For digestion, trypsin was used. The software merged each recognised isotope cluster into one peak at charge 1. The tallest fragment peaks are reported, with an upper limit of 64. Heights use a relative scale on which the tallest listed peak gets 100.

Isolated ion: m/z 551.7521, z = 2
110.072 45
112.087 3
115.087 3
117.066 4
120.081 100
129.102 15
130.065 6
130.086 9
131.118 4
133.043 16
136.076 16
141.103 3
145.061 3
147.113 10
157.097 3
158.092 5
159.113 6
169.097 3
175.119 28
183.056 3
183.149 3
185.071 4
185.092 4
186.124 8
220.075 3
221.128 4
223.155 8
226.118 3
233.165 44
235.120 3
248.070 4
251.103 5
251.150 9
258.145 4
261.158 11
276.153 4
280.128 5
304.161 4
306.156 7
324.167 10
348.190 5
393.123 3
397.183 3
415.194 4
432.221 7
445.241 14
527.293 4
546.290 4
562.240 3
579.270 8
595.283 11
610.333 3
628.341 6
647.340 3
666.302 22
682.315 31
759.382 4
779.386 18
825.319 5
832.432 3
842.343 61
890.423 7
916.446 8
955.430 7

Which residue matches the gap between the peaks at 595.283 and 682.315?
Observed 87.032, residue mass 87.032, matched to serine (S).

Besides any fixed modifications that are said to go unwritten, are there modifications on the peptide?
Yep: carbamidomethylation on C3.

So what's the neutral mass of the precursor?
It comes to 1101.490 Da, via (m/z − 1.00728) × 2.

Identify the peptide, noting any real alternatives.
1. FLC[+57.0215]SYQER	0.99

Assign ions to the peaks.
| m/z | ion |
|---|---|
| 112.087 | R-NH3 immonium |
| 120.081 | F immonium |
| 133.043 | C(cam) immonium |
| 136.076 | Y immonium |
| 158.092 | y1-NH3 |
| 175.119 | y1 |
| 220.075 | internal-C[+57.0215]S-CO |
| 233.165 | a2 |
| 248.070 | internal-C[+57.0215]S |
| 251.103 | internal-SY |
| 261.158 | b2 |
| 304.161 | y2 |
| 415.194 | y3-NH3 |
| 432.221 | y3 |
| 595.283 | y4 |
| 682.315 | y5 |
| 825.319 | y6-NH3 |
| 842.343 | y6 |
| 955.430 | y7 |